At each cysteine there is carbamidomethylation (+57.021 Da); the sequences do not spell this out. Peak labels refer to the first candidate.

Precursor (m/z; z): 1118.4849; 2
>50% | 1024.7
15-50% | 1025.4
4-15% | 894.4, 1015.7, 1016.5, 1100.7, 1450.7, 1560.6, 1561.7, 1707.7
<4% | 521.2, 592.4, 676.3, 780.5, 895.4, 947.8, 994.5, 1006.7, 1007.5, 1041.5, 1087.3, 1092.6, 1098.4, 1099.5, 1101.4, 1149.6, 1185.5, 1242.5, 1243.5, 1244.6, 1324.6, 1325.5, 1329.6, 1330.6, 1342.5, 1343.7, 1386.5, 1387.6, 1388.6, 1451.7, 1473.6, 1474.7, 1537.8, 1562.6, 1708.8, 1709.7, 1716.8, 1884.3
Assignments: y5+ = 521.2, y10+ = 894.4, y12+ = 1098.4, y14+ = 1242.5, y16+ = 1386.5, y17+ = 1473.6, y18+ = 1560.6, y19+ = 1707.7, y22++ = 1024.7, y22-H2O++ = 1015.7, y10+ 13C = 895.4, y12+ 13C = 1099.5, y14+ 13C = 1243.5, y16+ 13C = 1387.6, y17+ 13C = 1474.7, y18+ 13C = 1561.7, y19+ 13C = 1708.8
Proposed peptide: TSPGWFSSGSGSGFGGGMASTGTR (prob. 0.99)
Modified residues: none
Mass error: -4.4 ppm
Intensity explained: 65%
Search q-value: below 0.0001
Observed mass: 2234.955 Da
Order not fixed by the main ion series: T1-S2, P3-W5, G9-S10, G11-S12, G13-F14, G15-A19, S20-R24

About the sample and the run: Source species: Magallana gigas. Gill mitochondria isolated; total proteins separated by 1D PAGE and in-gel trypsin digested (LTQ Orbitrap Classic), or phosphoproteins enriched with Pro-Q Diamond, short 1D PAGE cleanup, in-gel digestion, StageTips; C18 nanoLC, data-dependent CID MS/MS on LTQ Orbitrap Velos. Experimental condition: material: gill mitochondria; extract: phosphoprotein-enriched mitochondrial proteins. Digestion enzyme: trypsin. MS2 resolution: low (0.5 m/z tolerance).